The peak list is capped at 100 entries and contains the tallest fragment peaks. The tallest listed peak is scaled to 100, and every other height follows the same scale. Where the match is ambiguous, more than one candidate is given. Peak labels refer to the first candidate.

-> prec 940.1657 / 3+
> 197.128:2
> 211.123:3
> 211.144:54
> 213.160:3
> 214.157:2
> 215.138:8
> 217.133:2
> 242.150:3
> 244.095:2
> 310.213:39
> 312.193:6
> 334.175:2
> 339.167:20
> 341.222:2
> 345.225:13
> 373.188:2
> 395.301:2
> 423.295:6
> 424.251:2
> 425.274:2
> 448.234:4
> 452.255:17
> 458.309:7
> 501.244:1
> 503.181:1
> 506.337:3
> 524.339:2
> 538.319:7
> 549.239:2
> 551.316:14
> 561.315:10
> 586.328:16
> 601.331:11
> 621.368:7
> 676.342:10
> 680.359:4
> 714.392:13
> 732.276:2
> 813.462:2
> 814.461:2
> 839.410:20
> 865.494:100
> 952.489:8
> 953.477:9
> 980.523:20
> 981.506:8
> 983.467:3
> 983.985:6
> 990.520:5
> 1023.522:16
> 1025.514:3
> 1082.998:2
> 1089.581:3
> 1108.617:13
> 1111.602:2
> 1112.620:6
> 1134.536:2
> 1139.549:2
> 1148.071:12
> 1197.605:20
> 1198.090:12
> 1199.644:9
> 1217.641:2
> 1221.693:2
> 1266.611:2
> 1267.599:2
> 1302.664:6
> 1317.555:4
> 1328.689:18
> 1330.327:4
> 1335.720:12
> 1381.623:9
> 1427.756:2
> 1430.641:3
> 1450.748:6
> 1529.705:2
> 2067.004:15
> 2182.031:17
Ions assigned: y3 +GLR (345.23); y4 +L (458.31); y5 +Y (621.37); y7 +PF (865.49); y8 +D (980.52); y9 +K (1108.62); y10 +L (1221.69); y11 +N (1335.72); y12 +D (1450.75); y18 (2067.00); y19 +D (2182.03); y20^2 +L (1148.07); y21^2 +V (1197.61); y23^2 +PI (1302.66); b2 +TL (215.14); b3 +P (312.19); b4 +I (425.27); b5 +V (524.34); y18-NH3^2 (1025.51); y19-NH3^2 (1083.00); y20-NH3^2 (1139.55); b2-H2O (197.13); b5-H2O (506.34); internal LP (211.14); internal IV (213.16); internal PIV (310.21); internal YLG (334.18); internal LPIV (423.30); internal PIVLD (538.32)
Sequence: TLPIVLDTGTNNEDNLKDPFYLGLR, probability 90%
Precursor error: +7.2 ppm | Explained intensity: 56% | Cleavages seen: 15 of 24 | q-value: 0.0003 | Precursor neutral mass: 2817.475 Da | Order not fixed by the main ion series: T1-L2, T8-E13, P19-F20, G23-R25

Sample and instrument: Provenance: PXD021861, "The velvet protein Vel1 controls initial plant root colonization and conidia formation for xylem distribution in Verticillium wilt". This one is from Verticillium dahliae JR2. Recorded for this sample: strain: JR2; material: mycelium; medium: potato dextrose medium; time: 72 h growth; extract: GFP-Trap affinity pull-down. The sample was digested using trypsin. The experiment used Q Exactive HF as its mass spectrometer. Charge deconvolution was applied to those fragments whose charge was readable.